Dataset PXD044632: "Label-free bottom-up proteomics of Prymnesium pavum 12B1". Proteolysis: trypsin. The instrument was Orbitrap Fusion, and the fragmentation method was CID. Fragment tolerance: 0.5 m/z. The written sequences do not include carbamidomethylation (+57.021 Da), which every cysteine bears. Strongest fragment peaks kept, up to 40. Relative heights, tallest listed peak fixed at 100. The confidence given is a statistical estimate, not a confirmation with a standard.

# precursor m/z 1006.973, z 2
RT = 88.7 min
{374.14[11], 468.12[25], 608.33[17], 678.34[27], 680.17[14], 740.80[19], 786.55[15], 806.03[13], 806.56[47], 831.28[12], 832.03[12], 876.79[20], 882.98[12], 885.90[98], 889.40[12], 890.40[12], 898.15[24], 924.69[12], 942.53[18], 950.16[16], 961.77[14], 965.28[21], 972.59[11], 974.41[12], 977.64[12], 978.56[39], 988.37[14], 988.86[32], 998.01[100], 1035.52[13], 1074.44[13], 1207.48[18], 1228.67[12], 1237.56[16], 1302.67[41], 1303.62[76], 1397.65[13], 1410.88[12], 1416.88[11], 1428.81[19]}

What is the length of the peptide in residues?
Its length is 17 residues.

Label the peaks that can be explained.
468.12 [y4], 678.34 [y6], 806.56 [y7], 885.90 [y15++], 889.40 [b7-H2O], 942.53 [y16++], 978.56 [y9], 998.01 [precursor-H2O++], 1035.52 [b8], 1074.44 [b9-H2O], 1207.48 [b10], 1237.56 [y11], 1397.65 [y12]

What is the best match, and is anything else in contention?
ELPFECMQGDKPISFSK
Est. probability: 99%

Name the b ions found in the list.
b8 and b10.